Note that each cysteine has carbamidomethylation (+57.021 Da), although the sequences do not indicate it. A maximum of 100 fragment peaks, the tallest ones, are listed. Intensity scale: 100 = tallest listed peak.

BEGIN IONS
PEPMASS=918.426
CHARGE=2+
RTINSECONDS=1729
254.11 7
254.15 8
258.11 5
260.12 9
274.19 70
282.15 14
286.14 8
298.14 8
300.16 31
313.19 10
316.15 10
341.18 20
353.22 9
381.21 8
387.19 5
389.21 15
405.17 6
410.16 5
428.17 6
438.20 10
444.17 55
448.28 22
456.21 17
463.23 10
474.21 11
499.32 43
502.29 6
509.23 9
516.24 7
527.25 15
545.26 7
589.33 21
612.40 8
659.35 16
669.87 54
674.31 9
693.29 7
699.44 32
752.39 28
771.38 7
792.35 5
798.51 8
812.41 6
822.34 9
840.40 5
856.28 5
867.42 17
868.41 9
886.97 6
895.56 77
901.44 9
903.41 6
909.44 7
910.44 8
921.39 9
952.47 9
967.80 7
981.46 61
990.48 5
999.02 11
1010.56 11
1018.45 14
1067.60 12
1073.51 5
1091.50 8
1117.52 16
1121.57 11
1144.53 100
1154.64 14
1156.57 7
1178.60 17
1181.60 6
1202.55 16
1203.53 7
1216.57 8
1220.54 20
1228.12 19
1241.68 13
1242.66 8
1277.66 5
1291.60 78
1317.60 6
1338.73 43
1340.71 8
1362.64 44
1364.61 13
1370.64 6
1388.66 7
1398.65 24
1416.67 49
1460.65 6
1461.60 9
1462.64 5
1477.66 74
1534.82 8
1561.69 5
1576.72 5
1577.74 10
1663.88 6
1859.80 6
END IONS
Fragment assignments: 274.19 [y2]; 389.21 [y3]; 502.29 [y4]; 589.33 [y5]; 752.39 [y6]; 867.42 [y7]; 981.46 [y8]; 1144.53 [y9]; 1291.60 [y10]; 1362.64 [y11]; 1477.66 [y12]; 1576.72 [y13]; 260.12 [b3]; 474.21 [b5]; 545.26 [b6]; 1460.65 [y12-NH3]; 341.18 [b4-H2O]; 456.21 [b5-H2O]; 527.25 [b6-H2O]; 674.31 [b7-H2O]; 909.44 [p-H2O(2+)]; 286.14 [VDA internal]; 298.14 [TVD-H2O internal]; 316.15 [TVD internal]
Ranking:
- ASTVDAFYNDYSLDVR, firm
Modifications: none
Molecular formula: C81H118N20O29
Share of listed intensity explained: 39%
Backbone bonds with an ion: 12 of 15
From protein: Uncharacterized protein (MXAN_4430, Q1D422)
Species: Myxococcus xanthus
Observed mass: 1834.837 Da
Residues the ladder does not order: A1-T3, V15-R16

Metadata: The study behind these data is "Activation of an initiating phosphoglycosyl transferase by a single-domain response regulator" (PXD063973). The sample analysed here came from Myxococcus xanthus DK 1622. Recorded for this sample: strain: DK1622 background; material: cells. Digested with trypsin. Spectra were recorded on Orbitrap Exploris 480 using HCD fragmentation.